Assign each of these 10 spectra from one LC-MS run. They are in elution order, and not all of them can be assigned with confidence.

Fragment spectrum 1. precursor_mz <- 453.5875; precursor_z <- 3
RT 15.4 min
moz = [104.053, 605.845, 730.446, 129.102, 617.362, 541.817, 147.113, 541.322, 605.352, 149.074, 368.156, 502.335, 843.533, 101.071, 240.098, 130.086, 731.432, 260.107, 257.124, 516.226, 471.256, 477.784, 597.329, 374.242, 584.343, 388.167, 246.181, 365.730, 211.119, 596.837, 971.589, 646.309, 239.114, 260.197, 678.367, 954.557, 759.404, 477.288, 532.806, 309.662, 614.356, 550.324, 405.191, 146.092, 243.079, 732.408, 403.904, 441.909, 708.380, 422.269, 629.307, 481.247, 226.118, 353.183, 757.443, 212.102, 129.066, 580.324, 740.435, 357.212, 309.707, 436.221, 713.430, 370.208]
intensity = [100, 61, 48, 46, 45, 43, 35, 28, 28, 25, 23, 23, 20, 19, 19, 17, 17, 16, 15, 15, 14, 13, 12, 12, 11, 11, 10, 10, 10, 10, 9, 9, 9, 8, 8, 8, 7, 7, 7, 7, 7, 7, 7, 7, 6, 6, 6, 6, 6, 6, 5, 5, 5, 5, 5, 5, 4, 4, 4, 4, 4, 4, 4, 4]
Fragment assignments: 101.071 imm(Q) | 104.053 imm(M) | 129.102 y1-H2O | 130.086 y1-NH3 | 147.113 y1 | 243.079 b2-NH3 | 257.124 int QQ | 260.107 b2 | 260.197 y2 | 357.212 y3-NH3 | 365.730 y6^2+ | 370.208 int QQI | 374.242 y3 | 388.167 b3 | 422.269 y7^2+ | 471.256 int LDKN | 477.288 y8-H2O^2+ | 477.784 y8-NH3^2+ | 502.335 y4 | 516.226 b4 | 541.322 y9-H2O^2+ | 541.817 y9-NH3^2+ | 550.324 y9^2+ | 605.352 y10-H2O^2+ | 605.845 y10-NH3^2+ | 614.356 y10^2+ | 617.362 y5 | 629.307 b5 | 730.446 y6 | 843.533 y7 | 954.557 y8-NH3 | 971.589 y8
Sequence: MQQQILDKNIK (50%); or MQQQILDKNLK (50%)

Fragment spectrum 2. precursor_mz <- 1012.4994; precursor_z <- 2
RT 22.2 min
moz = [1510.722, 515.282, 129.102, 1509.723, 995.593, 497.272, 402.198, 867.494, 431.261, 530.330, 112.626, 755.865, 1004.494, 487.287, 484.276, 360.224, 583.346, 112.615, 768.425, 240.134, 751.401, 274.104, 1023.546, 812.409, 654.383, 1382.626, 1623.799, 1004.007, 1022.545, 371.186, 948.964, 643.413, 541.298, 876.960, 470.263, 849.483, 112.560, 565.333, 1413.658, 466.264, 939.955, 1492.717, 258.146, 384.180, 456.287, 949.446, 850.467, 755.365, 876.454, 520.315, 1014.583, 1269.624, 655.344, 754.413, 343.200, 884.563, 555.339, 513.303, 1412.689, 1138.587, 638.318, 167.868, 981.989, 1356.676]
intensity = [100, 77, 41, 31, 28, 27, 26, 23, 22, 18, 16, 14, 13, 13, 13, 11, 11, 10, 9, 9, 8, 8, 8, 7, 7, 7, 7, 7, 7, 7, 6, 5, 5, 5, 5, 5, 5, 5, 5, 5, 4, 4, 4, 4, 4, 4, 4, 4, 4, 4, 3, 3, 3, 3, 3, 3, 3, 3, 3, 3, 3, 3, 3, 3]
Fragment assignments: 129.102 y1-H2O | 274.104 b3 | 402.198 b4 | 487.287 a5 | 497.272 b5-H2O | 515.282 b5 | 520.315 y4 | 755.365 y13^2+ | 1022.545 y8 | 1023.546 y8 isotope | 1509.723 y13
Sequence: SGEKLPGSMDTMNRPYLK (90%)
Modified residues: none | Elemental formula: C86H142N24O28S2 | Error: -1.2 ppm

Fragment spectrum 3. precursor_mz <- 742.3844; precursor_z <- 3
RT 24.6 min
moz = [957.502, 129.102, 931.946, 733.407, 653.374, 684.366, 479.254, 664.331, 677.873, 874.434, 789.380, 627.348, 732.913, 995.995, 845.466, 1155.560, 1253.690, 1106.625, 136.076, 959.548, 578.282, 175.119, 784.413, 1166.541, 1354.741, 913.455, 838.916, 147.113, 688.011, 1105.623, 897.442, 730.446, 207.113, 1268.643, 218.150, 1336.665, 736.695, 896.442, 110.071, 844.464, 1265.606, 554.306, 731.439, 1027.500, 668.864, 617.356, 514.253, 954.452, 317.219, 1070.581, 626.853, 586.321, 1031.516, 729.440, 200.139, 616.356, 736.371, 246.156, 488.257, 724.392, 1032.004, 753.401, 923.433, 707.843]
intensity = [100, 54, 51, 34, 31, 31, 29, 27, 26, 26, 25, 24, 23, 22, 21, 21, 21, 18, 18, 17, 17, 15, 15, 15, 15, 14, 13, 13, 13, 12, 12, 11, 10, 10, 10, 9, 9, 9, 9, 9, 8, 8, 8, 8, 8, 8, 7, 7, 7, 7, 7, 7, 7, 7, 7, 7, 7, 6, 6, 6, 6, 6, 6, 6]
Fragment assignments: 175.119 y1 | 246.156 y2 | 479.254 y8^2+ | 514.253 b10^2+ | 554.306 b6 | 578.282 b11^2+ | 653.374 b7 | 784.413 b8 | 913.455 b9 | 957.502 y8 | 1027.500 b10 | 1070.581 y9 | 1155.560 b11 | 1268.643 b12
Sequence: RGTPAAVMENQIPEEVKEAR (90%)
Modified residues: none | Elemental formula: C93H157N29O32S | Error: +2.0 ppm
Looks chimeric with: KTFFLDLKQNAR (2+, m/z 740.92): 488.257 y4 | 616.356 y5 | 729.440 y6 | 844.464 y7

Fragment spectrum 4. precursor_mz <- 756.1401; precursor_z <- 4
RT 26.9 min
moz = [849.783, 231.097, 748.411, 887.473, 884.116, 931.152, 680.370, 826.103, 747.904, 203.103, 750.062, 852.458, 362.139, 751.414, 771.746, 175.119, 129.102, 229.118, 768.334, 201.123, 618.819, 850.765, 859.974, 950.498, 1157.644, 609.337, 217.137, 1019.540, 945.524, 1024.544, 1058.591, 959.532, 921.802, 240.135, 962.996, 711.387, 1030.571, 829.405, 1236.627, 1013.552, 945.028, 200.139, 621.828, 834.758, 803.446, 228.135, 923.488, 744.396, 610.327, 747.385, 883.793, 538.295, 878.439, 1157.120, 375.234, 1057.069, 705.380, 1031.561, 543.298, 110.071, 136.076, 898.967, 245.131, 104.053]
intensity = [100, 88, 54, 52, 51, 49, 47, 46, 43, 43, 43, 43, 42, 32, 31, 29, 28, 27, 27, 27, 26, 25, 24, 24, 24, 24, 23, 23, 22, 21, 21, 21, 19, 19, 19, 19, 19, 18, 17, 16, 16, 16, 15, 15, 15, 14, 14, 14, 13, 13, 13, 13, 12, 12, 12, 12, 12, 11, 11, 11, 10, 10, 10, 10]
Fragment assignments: 104.053 imm(M) | 110.071 imm(H) | 136.076 imm(Y) | 175.119 y1 | 203.103 a2 | 231.097 b2 | 362.139 b3 | 768.334 y6 | 771.746 y20^3+ | 826.103 y21^3+ | 849.783 y22^3+ | 859.974 y14^2+ | 887.473 y23^3+ | 931.152 y24^3+ | 945.028 y16^2+ | 945.524 y16^2+ isotope | 1013.552 y17^2+ | 1057.069 y18^2+ | 1157.120 y20^2+
Sequence: TEMIAYAESHGIPIRQSLKKPYSMDR (90%)
Modified residues: none | Elemental formula: C132H213N37O40S2 | Error: +3.3 ppm
Looks chimeric with: EVIQFREKPDTATAAAYLSR (3+, m/z 756.07): 229.118 b2 | 375.234 y3 | 609.337 y5 | 680.370 y6 | 751.414 y7 | 852.458 y8 | 1024.544 y10 | 1030.571 b8 | 1236.627 y12

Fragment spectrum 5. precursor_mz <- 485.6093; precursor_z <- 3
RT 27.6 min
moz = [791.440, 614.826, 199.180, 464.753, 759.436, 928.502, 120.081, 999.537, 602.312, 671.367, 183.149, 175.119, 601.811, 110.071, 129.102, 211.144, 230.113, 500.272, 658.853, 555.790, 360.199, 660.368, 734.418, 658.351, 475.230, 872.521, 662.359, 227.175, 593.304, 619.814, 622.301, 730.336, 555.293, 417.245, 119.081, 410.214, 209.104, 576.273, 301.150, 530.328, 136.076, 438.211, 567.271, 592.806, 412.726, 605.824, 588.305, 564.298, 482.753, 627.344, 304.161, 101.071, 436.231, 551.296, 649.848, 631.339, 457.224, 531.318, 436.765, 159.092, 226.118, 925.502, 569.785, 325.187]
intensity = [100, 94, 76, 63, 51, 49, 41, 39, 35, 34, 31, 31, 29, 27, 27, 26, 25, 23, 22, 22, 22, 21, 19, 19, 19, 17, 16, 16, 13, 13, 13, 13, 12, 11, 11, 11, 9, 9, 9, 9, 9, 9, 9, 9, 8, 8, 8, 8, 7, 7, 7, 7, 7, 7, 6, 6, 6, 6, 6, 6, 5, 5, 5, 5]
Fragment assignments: 101.071 imm(Q) | 110.071 imm(H) | 120.081 imm(F) | 175.119 y1 | 199.180 a2 | 209.104 int AH | 227.175 b2 | 230.113 int TQ | 301.150 int TQA | 304.161 y2 | 417.245 y3 | 438.211 int TQAH | 464.753 y8^2+ | 500.272 y9^2+ | 530.328 y4 | 555.293 y10-H2O^2+ | 555.790 y10-NH3^2+ | 564.298 y10^2+ | 605.824 y11-H2O^2+ | 614.826 y11^2+ | 660.368 y5-NH3 | 662.359 y12-H2O^2+ | 671.367 y12^2+ | 734.418 y6 | 791.440 y7 | 928.502 y8 | 999.537 y9
Sequence: LLTQAHGGFLLER (99%)
Modified residues: none | Elemental formula: C66H107N19O18 | Error: +1.3 ppm

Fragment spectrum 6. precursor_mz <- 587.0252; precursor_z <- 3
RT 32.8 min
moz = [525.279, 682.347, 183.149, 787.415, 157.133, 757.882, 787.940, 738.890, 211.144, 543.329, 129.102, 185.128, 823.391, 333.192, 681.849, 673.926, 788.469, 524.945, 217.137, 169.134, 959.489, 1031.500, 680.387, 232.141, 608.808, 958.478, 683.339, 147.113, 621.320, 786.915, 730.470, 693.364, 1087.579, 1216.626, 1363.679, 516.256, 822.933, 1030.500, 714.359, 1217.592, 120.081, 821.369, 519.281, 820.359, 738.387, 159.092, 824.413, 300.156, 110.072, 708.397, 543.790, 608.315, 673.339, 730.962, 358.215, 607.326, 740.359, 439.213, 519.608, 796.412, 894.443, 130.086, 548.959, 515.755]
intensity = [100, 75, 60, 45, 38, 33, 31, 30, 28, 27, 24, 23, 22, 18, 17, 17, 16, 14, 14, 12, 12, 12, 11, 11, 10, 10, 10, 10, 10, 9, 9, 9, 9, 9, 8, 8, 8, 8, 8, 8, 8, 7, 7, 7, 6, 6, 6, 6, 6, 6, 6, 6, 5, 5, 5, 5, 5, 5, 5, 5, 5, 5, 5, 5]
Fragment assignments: 120.081 imm(F) | 157.133 a2 | 185.128 b2 | 300.156 b3 | 519.281 y5 | 673.926 y12^2+ | 730.470 y13^2+
Sequence: LADIGIKRFLIASSVR (90%)
Modified residues: none | Elemental formula: C80H139N23O21 | Error: +1.2 ppm

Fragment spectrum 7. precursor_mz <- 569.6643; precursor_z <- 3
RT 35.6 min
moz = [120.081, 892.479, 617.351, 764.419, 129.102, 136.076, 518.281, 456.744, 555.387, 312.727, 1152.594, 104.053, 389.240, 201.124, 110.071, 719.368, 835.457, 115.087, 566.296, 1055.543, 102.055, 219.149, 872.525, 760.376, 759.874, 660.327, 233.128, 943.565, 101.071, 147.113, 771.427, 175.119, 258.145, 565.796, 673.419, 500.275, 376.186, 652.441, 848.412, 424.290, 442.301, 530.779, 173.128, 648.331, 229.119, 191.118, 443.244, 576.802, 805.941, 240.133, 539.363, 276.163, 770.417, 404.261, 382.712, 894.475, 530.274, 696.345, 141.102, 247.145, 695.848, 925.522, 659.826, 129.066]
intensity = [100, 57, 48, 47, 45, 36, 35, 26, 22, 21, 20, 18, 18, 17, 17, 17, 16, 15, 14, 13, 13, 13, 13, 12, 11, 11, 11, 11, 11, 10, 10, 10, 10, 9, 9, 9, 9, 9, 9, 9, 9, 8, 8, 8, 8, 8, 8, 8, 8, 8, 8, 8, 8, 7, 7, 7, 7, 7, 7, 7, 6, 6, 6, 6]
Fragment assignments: 101.071 int GA-CO | 102.055 imm(E) | 120.081 imm(F) | 129.066 int GA | 129.102 y1-H2O | 136.076 imm(Y) | 147.113 y1 | 173.128 a2 | 201.124 b2 | 219.149 int FV-CO | 229.119 int VE | 247.145 int FV | 258.145 y2-H2O | 376.186 int FVE | 382.712 y6^2+ | 389.240 y3 | 424.290 b4-H2O | 442.301 b4 | 500.275 y4-H2O | 518.281 y4 | 555.387 b5 | 576.802 y10^2+ | 617.351 y5 | 652.441 b6 | 764.419 y6 | 835.457 y7 | 872.525 b8 | 892.479 y8 | 943.565 b9 | 1055.543 y9 | 1152.594 y10
Sequence: VTKLLPYGAFVELEK (99%)
Modified residues: none | Elemental formula: C82H131N17O22 | Error: +3.3 ppm

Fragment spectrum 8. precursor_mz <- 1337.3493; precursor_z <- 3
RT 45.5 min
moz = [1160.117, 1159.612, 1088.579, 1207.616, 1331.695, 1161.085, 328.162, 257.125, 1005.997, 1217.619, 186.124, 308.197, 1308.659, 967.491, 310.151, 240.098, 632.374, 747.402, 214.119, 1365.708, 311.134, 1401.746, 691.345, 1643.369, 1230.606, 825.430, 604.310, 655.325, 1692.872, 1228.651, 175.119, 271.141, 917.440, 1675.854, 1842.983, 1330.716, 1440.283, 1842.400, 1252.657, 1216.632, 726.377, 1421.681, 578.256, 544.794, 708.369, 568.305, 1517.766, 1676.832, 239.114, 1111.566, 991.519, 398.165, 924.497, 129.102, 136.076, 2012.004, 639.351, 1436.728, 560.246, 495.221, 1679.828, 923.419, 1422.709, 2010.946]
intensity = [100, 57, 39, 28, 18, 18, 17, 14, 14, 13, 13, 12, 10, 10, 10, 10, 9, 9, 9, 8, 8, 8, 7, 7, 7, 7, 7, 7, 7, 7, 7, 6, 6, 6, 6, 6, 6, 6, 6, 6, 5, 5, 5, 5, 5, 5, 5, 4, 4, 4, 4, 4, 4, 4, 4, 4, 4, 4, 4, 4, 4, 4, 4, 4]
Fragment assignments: 136.076 imm(Y) | 175.119 y1 | 186.124 int GK | 239.114 b2-H2O | 240.098 b2-NH3 | 257.125 b2 | 308.197 int LPP | 310.151 b3-H2O | 311.134 b3-NH3 | 328.162 b3 | 495.221 b5-NH3 | 544.794 y9^2+ | 632.374 y5 | 639.351 int PPLPYA | 708.369 b7-H2O | 726.377 b7 | 747.402 y6 | 991.519 y8 | 1005.997 y17^2+ | 1088.579 y9 | 1207.616 y21-NH3^2+ | 1217.619 y10 | 1330.716 y11 | 1401.746 y12 | 1675.854 b16-NH3 | 1679.828 y14 | 1692.872 b16
Sequence: QQAPSTIGYADGKYVLPPLPYAYDALEPMLDEKTVR (90%)
Modified residues: none | Elemental formula: C183H281N43O56S | Error: +1.9 ppm

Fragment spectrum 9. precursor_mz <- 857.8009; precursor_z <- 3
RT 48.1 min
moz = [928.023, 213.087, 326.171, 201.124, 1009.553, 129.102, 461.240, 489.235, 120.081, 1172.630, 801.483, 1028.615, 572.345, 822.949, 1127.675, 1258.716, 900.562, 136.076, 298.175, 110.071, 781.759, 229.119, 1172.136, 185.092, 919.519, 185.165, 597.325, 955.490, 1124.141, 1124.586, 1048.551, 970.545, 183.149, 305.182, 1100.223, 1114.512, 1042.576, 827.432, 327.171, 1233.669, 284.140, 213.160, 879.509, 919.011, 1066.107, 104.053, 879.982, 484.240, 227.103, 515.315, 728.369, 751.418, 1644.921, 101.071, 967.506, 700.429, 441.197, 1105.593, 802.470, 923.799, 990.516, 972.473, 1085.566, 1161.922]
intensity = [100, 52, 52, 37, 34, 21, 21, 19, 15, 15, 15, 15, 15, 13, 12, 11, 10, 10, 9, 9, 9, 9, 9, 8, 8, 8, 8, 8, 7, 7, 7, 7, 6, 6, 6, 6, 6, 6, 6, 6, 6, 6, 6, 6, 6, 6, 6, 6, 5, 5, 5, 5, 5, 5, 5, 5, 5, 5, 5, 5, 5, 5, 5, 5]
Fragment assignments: 101.071 imm(Q) | 104.053 imm(M) | 129.102 y1-H2O | 136.076 imm(Y) | 185.092 int PD-CO | 201.124 a2 | 213.087 int PD | 229.119 b2 | 298.175 a3 | 305.182 y3 | 326.171 b3 | 441.197 b4 | 484.240 int PIGSE | 489.235 int PDIY | 515.315 y5 | 572.345 y6 | 597.325 int PIGSEI | 700.429 y7 | 781.759 y22^3+ | 801.483 y8 | 822.949 y16^2+ | 879.509 y17^2+ | 900.562 y9 | 919.011 y18-H2O^2+ | 919.519 y18-NH3^2+ | 928.023 y18^2+ | 1009.553 y19^2+ | 1028.615 y10 | 1066.107 y20^2+ | 1127.675 y11 | 1172.136 y22^2+ | 1172.630 y22^2+ isotope | 1258.716 y12 | 1644.921 y16
Sequence: DIPDIYPIGSEIMVQVTKGPIGTK (99%)
Modified residues: none | Elemental formula: C116H191N27O36S | Error: +5.6 ppm

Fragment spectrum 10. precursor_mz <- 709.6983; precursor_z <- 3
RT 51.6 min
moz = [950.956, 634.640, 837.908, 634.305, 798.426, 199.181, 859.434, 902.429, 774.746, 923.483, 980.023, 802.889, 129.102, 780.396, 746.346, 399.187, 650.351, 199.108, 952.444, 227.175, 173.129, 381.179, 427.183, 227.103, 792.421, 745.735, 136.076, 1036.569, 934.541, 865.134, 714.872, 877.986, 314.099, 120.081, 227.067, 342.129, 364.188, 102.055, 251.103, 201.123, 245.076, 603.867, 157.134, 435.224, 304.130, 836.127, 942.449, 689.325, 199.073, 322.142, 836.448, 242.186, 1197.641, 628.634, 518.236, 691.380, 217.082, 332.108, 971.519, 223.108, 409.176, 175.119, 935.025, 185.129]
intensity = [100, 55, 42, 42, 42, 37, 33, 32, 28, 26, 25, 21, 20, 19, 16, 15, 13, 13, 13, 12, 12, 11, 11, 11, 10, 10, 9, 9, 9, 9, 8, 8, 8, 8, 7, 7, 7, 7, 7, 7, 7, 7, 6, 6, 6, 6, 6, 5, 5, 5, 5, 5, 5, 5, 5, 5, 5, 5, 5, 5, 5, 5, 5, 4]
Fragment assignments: 102.055 imm(E) | 120.081 imm(F) | 175.119 y1 | 199.181 a2 | 227.175 b2 | 342.129 int PED | 634.305 y15^3+ | 634.640 y15^3+ isotope | 650.351 y10^2+ | 714.872 y11^2+ | 780.396 y12^2+ | 837.908 y13^2+ | 902.429 y14^2+ | 942.449 y15-NH3^2+ | 950.956 y15^2+
Sequence: IIPEDMESFQRFLAQFR (90%)
Modified residues: none | Elemental formula: C97H147N25O27S | Error: +5.2 ppm

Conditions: The analysed material came from Akkermansia muciniphila ATCC BAA-835. Sample details: strain: MucT (ATCC BAA-835); material: cells; medium: basal medium; treatment: vehicle control; time: 12 h. Digestion was done with trypsin. The measurements used Orbitrap Exploris 480 as the mass spectrometer and HCD for fragmentation.